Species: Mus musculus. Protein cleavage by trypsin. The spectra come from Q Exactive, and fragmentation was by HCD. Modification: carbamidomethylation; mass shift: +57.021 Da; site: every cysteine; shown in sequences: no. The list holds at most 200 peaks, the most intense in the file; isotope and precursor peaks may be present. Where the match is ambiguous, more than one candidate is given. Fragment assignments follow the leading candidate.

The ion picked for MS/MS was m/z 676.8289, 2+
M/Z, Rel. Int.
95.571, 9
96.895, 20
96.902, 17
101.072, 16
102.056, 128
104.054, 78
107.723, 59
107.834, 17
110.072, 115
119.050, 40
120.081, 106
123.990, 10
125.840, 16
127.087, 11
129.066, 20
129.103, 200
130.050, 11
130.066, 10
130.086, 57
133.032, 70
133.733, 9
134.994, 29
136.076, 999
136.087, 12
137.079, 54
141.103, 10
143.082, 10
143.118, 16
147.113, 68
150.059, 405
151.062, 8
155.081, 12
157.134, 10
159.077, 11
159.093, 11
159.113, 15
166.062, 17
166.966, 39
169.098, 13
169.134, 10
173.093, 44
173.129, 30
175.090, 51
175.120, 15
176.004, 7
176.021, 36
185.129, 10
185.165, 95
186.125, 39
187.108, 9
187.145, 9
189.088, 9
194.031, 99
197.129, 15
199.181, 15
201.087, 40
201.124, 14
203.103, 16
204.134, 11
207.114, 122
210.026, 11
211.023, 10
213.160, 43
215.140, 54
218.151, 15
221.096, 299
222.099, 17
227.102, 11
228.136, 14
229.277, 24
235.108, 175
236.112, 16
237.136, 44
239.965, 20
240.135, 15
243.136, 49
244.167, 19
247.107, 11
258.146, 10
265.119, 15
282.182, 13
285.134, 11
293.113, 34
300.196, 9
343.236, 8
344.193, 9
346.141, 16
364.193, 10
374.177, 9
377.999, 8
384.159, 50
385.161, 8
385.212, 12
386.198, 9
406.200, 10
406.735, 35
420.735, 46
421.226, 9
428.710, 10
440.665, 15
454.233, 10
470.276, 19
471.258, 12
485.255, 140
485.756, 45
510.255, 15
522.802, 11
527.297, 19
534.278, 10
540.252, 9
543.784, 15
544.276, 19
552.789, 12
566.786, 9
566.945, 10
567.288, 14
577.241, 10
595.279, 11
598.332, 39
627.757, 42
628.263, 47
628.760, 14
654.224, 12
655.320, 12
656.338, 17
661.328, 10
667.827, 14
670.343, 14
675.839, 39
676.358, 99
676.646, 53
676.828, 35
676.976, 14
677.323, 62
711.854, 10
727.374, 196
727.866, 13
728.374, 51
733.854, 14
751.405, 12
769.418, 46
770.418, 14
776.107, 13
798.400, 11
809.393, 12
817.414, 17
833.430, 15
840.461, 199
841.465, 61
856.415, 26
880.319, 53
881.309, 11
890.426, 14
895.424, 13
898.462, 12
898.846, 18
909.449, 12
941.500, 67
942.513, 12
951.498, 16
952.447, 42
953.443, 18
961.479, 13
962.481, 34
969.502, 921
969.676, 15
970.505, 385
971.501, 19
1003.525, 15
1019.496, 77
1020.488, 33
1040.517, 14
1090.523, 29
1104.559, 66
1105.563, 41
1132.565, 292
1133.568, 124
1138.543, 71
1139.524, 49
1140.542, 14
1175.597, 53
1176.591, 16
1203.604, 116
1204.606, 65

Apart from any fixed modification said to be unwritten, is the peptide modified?
Negative.

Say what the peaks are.
136.076 is imm Y; 969.502 is b9; 150.059 is y1; 970.505 is b9 M+1; 221.096 is y2; 1132.565 is b10; 840.461 is b8; 727.374 is b7; 235.108 is YA internal; 485.255 is b9 2+; 102.056 is imm E; 1133.568 is b10 M+1; 207.114 is YA-CO internal; 1203.604 is b11; 104.054 is imm M; 1204.606 is b11 M+1; 841.465 is b8 M+1; 215.140 is EL-CO internal; 137.079 is imm Y M+1; 728.374 is b7 M+1; 384.159 is y3; 243.136 is EL internal; 420.735 is b8 2+; 485.756 is b9 2+ M+1; 173.093 is a2; 201.087 is b2; 598.332 is b6; 676.828 is prec 2+; 293.113 is EY internal; 129.066 is GA internal; 971.501 is b9 M+2; 470.276 is b4; 527.297 is b5; 222.099 is y2 M+1; 951.498 is b9-H2O; 101.072 is GA-CO internal; 236.112 is YA internal M+1; 265.119 is EY-CO internal; 667.827 is prec-H2O 2+; 406.200 is IEY internal; 364.193 is b7 2+; 566.786 is b10 2+; 385.161 is y3 M+1; 151.062 is y1 M+1

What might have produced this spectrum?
{"AELRGAEIEYAM": "99%"}